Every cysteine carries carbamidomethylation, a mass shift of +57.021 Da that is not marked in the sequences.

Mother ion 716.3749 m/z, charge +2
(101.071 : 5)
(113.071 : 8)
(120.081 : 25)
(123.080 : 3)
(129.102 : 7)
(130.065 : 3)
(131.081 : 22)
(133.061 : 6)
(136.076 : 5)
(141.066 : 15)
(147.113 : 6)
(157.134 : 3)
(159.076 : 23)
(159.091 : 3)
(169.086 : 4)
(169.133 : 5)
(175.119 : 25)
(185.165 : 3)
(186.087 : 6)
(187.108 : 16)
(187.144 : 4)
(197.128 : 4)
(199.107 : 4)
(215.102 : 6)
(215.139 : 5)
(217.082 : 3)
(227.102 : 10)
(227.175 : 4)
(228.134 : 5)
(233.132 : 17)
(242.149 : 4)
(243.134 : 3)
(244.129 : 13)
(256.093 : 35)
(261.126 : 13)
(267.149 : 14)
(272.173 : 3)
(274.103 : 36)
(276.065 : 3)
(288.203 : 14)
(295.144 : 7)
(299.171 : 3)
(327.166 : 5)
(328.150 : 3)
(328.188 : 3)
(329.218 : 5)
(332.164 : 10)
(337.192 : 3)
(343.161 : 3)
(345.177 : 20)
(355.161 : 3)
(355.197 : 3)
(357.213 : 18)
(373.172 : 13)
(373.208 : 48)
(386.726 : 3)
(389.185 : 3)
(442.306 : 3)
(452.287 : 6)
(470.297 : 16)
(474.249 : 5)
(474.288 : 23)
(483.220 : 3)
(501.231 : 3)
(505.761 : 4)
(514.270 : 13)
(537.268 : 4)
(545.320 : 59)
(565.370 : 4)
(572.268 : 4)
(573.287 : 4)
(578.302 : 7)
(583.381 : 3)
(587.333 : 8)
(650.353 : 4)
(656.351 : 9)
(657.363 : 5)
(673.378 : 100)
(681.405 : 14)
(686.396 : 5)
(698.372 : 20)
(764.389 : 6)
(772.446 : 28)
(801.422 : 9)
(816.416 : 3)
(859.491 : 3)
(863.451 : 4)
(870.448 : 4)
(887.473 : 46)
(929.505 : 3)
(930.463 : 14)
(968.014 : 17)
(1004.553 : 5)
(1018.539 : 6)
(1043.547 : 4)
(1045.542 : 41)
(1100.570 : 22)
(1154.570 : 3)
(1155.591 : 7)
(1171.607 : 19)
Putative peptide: M[Oxidation]LAGLEDVNGGAIR (prob. 0.90)
Modified residues: oxidation on M1 | Elemental formula: C59H102N18O21S | Theoretical neutral mass: 1430.7188 Da | Mass error: +11.5 ppm | Matched intensity: 15% | Cleavages seen: 8 of 13
Fragment assignments:
y1 175.119
b2-CH4SO 197.128
a2 233.132
b2 261.126
y2 288.203
b3 332.164
b4 389.185
y7 686.396
y8 801.422
y9 930.463
y10 1043.547
y11 1100.570
y12-NH3 1154.570
y12 1171.607

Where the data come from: Proteolytic enzyme: trypsin. Run on Orbitrap Exploris 480, fragmented with HCD.